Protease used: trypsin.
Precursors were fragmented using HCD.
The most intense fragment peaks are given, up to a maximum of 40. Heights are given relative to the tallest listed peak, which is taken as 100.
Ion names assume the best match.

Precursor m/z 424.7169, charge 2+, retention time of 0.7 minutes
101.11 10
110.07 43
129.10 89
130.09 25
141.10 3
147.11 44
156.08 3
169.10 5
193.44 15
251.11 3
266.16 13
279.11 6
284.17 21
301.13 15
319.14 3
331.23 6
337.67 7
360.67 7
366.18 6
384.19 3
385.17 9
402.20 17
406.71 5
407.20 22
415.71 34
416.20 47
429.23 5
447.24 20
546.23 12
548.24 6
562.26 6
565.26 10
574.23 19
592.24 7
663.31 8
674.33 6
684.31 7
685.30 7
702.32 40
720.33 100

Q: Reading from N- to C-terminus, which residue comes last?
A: Lysine [K].

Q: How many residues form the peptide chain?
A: Residue count: 7.

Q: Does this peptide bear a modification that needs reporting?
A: No.

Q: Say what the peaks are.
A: [(147.11, "y1"), (284.17, "y2"), (447.24, "y3"), (562.26, "y4"), (663.31, "y5"), (720.33, "y6"), (360.67, "y6^2+"), (402.20, "b4"), (565.26, "b5"), (702.32, "b6"), (129.10, "y1-H2O"), (130.09, "y1-NH3"), (266.16, "y2-H2O"), (429.23, "y3-H2O"), (169.10, "b2-NH3"), (384.19, "b4-H2O"), (385.17, "b4-NH3"), (548.24, "b5-NH3"), (684.31, "b6-H2O"), (685.30, "b6-NH3"), (101.11, "a1"), (674.33, "a6"), (415.71, "prec-H2O^2+"), (416.20, "prec-NH3^2+"), (301.13, "int(YH)"), (110.07, "imm H")]

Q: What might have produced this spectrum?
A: KGTDYHK
Chance of being right: 0.99

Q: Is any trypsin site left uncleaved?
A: 1 altogether: after K1.